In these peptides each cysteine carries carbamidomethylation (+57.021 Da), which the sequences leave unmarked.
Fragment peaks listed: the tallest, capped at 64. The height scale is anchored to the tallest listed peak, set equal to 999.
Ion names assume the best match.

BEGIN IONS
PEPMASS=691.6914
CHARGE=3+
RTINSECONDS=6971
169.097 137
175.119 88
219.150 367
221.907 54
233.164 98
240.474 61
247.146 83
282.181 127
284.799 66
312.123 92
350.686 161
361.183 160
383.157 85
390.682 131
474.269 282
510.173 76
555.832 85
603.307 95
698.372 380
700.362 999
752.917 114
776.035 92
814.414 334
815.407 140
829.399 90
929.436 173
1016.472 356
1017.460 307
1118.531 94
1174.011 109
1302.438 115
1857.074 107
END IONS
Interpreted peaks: y1 +R 175.119, y3 +GE 361.183, y4 +L 474.269, y5 +E 603.307, y6 +P 700.362, y6(2+) 350.686, y7 +N 814.414, y8 +D 929.436, y9 +S 1016.472, b2 +VF 247.146, a2 219.150, internal PA 169.097, internal PAL 282.181
Candidate: VFPALSTLDLSDNPELGER
Reliability: very high, 99%
Lower-ranked matches: n/a
Elemental formula: C91H145N23O32
Theoretical neutral mass: 2072.0426 Da
Explained intensity: 59%
Bond coverage: 9 of 18
Source protein: Monocyte differentiation antigen CD14 (Cd14, P10810)
Residues: 188-206
Measured neutral mass: 2072.052 Da
Order not fixed by the main ion series: V1-F2, P3-L10, G17-E18

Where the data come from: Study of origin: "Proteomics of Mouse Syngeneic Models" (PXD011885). The sample originates from Mus musculus. Sample details: strain: RENCA; tumor type: renal cancer; extract: membrane-enriched fraction. Cleavage enzyme: trypsin. Data were collected with HCD fragmentation on Q Exactive.